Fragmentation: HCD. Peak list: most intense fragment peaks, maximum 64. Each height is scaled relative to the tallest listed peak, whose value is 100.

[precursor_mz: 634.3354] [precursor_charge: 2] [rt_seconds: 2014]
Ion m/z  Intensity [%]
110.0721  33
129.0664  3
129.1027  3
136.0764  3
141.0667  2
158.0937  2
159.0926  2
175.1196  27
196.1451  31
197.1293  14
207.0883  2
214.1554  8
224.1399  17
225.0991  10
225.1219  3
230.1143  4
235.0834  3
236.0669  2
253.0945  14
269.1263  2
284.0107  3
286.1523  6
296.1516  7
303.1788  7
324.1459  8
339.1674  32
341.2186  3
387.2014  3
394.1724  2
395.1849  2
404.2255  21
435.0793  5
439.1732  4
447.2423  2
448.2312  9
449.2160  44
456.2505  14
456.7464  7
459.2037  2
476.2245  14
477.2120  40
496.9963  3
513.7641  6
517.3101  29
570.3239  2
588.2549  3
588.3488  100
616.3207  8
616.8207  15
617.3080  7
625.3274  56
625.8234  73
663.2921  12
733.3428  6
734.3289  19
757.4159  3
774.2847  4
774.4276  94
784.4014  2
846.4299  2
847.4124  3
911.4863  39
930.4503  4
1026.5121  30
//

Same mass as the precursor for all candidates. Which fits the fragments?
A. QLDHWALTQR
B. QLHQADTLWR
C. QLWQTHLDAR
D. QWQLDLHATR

A
Series b and y, matched ions: 10 for A, 3 for B, 3 for C and 2 for D.

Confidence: 0.99
Ion assignments: {"175.1196": "y1 +R", "303.1788": "y2 +Q", "404.2255": "y3 +T", "517.3101": "y4 +L", "588.3488": "y5 +A", "774.4276": "y6 +W", "911.4863": "y7 +H", "456.2505": "y7(2+)", "1026.5121": "y8 +D", "513.7641": "y8(2+)", "158.0937": "y1-NH3", "286.1523": "y2-NH3", "387.2014": "y3-NH3", "447.2423": "y7-H2O(2+)", "224.1399": "b2-H2O", "225.1219": "b2-NH3", "339.1674": "b3-H2O", "476.2245": "b4-H2O", "477.2120": "b4-NH3", "663.2921": "b5-NH3", "733.3428": "b6-H2O", "734.3289": "b6-NH3", "846.4299": "b7-H2O", "847.4124": "b7-NH3", "214.1554": "a2", "625.3274": "parent-H2O(2+)", "625.8234": "parent-NH3(2+)", "225.0991": "internal DH-CO", "230.1143": "internal TQ", "253.0945": "internal DH", "296.1516": "internal HW-CO", "324.1459": "internal HW", "395.1849": "internal HWA", "439.1732": "internal DHW", "110.0721": "imm H", "159.0926": "imm W"}